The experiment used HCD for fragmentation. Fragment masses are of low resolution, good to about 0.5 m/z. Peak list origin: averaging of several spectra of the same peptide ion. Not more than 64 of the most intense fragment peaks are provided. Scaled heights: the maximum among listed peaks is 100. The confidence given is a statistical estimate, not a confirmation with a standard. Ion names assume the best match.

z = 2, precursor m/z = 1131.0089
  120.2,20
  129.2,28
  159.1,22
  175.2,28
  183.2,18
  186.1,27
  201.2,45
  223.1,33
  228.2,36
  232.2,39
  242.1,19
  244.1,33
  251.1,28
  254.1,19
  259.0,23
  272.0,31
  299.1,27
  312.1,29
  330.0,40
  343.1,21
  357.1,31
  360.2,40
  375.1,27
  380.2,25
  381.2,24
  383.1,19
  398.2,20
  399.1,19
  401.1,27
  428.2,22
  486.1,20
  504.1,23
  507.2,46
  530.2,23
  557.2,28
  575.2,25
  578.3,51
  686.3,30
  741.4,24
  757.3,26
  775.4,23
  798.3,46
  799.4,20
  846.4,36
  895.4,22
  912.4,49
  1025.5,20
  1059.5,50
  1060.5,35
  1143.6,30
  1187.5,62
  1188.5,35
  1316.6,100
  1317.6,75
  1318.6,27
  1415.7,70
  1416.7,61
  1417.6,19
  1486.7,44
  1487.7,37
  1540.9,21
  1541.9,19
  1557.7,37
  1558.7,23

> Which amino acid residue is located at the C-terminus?
Arginine, R.

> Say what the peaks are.
y2 +GR (232.2); y3 +Q (360.2); y4 +F (507.2); y5 +A (578.3); y6 +Y (741.4); y7 +G (798.3); y8 +N (912.4); y9 +F (1059.5); y10 +Q (1187.5); y11 +E (1316.6); y12 +V (1415.7); y13 +A (1486.7); y14 +A (1557.7); b4 (375.1); b5 +E (504.1); b6 +A (575.2); b8 +EA (775.4); b9 +A (846.4); y3-NH3 (343.1); y8-NH3 (895.4); b3-H2O (228.2); b4-H2O (357.1); b5-H2O (486.1); b6-H2O (557.2); b7-H2O (686.3); b8-H2O (757.3); y1 or b2 (175.2); imm F (120.2); y7 isotope (799.4); y9 isotope (1060.5); y10 isotope (1188.5); y11 isotope (1317.6); y12 isotope (1416.7); y13 isotope (1487.7); y14 isotope (1558.7)

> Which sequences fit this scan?
SSAEEAEAAVEQFNGYAFQGR - 99%

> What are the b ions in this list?
b4, b5, b6, b8 and b9.

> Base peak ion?
m/z 1316.6 is assigned as y11, that is, the last 11 residues (EQFNGYAFQGR), charge 1+.

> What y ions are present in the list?
y2, y3, y4, y5, y6, y7, y8, y9, y10, y11, y12, y13 and y14.